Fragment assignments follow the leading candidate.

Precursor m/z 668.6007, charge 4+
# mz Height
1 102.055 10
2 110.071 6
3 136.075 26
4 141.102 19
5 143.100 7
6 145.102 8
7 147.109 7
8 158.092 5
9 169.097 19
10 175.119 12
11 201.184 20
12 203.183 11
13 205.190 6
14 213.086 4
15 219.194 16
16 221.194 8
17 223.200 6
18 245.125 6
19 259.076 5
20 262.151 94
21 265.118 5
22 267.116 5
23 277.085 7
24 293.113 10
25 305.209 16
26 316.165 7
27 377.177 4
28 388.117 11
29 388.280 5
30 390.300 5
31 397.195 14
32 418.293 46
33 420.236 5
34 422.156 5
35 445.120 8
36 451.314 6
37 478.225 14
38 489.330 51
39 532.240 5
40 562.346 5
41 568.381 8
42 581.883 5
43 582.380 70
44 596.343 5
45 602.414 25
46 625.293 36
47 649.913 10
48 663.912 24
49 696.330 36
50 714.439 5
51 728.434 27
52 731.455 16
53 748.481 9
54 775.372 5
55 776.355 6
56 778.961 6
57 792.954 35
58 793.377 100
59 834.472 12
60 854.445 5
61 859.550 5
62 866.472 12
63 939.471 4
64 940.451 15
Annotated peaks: [(102.055, "imm. E"), (136.075, "imm. Y"), (141.102, "PA-CO internal"), (158.092, "y1-NH3"), (169.097, "PA internal"), (175.119, "y1"), (245.125, "y2-NH3"), (259.076, "EM(ox)-H2O internal"), (262.151, "y2"), (265.118, "YE-CO internal"), (277.085, "EM(ox) internal"), (293.113, "YE internal"), (305.209, "tag ion"), (316.165, "FPA internal"), (377.177, "y3"), (390.300, "a1"), (397.195, "y7^2"), (418.293, "b1"), (422.156, "YEE internal"), (478.225, "y4"), (489.330, "b2"), (532.240, "PAFTD internal"), (562.346, "EK(itraq8) internal"), (582.380, "b5^2"), (602.414, "b3"), (625.293, "y5"), (663.912, "b6^2"), (696.330, "y6"), (728.434, "b7^2"), (731.455, "b4"), (775.372, "y7-H2O"), (776.355, "y7-NH3"), (792.954, "b8^2"), (793.377, "y7"), (854.445, "EK(itraq8)YE internal"), (866.472, "b9^2"), (940.451, "y8")]
Putative IDs:
* (itraq8)-LALEK(itraq8)YEEM(ox)FPAFTDSR	near certain, 99%
Chemical formula: C107[13C]14H187N27[15N]2O36S; Theoretical neutral mass: 2670.3825 Da; Mass error: -3.3 ppm; Explained intensity: 80%; Bond coverage: 16 of 16; Source protein: Beta-soluble NSF attachment protein (Napb, P85969); Residues: 222-238; Order not fixed by the main ion series: none

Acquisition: The material is from Rattus rattus. Experimental condition: material: INS-1E insulinoma cells; strain: INS-1E. Digestion was done with trypsin. Instrument: LTQ Orbitrap Velos (fragmentation by HCD).